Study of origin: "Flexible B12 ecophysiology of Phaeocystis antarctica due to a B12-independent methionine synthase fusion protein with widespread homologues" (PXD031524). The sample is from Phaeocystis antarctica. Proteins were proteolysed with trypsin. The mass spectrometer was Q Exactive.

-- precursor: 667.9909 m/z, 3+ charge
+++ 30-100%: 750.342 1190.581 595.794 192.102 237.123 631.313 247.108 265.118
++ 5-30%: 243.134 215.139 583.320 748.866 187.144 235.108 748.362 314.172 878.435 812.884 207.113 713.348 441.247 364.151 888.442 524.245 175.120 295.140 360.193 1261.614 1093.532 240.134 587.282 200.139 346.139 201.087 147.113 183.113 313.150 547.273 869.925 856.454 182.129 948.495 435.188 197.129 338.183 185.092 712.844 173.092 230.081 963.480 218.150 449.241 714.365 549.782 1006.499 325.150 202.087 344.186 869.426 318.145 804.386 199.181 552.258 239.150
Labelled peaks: 631.313: b10^2; 243.134: b2; 215.139: a2; 748.866: b12^2 isotope; 748.362: b12^2; 1261.614: b10; 240.134: b4^2; 147.113: y1; 712.844: b11^2; 449.241: y7^2; 549.782: y9^2
Candidate sequences:
* ELVHDFYNSRYASC(cam)LK	high
Precursor error: +4.7 ppm | Backbone bonds with an ion: 8 of 15 | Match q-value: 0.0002 | Order taken from the database: E1-L2, V3-H4, D5-Y7, N8-S9, S13-L15